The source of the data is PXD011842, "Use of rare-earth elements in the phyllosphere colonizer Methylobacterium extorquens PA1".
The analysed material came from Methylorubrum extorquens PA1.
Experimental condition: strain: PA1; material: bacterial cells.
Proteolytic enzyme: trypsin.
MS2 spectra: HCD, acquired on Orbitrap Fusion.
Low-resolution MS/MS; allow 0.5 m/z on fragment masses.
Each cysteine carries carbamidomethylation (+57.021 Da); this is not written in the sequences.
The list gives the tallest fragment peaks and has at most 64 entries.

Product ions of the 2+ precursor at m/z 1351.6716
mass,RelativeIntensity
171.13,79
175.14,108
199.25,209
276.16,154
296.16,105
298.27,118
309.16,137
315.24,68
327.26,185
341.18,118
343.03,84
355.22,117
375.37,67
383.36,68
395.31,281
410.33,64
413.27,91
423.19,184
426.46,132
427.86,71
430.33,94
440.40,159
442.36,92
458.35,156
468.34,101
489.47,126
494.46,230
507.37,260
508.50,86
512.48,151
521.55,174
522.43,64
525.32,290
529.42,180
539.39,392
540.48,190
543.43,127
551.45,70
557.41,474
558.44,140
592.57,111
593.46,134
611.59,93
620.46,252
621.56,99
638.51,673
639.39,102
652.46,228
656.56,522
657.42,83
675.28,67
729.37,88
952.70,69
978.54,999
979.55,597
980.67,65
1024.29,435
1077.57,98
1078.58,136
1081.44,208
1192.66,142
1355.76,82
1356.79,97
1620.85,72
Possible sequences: {"VVVGSTLPSSGVTYYDVPNDYNVTR": 0.99}
PTMs: none; Formula: C120H184N30O41; Monoisotopic mass: 2701.3235 Da; Error: +1.9 ppm; Intensity explained: 49%; Cleavages seen: 15 of 24; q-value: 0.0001; Protein match: DUF1236 domain-containing protein (BK022_06895, A0A1S1P7H2); Taxon: Methylorubrum extorquens; Observed mass: 2701.329 Da; Order not fixed by the main ion series: P8-Y14, P18-D20
Identified fragments:
171.13,a2
175.14,y1
199.25,b2
276.16,y2
298.27,b3
327.26,a4
355.22,b4
375.37,y3
442.36,b5
489.47,y4
525.32,b6-H2O
543.43,b6
638.51,b7-H2O
639.39,b7-H2O isotope
652.46,y5
656.56,b7
657.42,b7 isotope
978.54,y8
979.55,y8 isotope
1024.29,y18++
1077.57,y9
1192.66,y10
1355.76,y11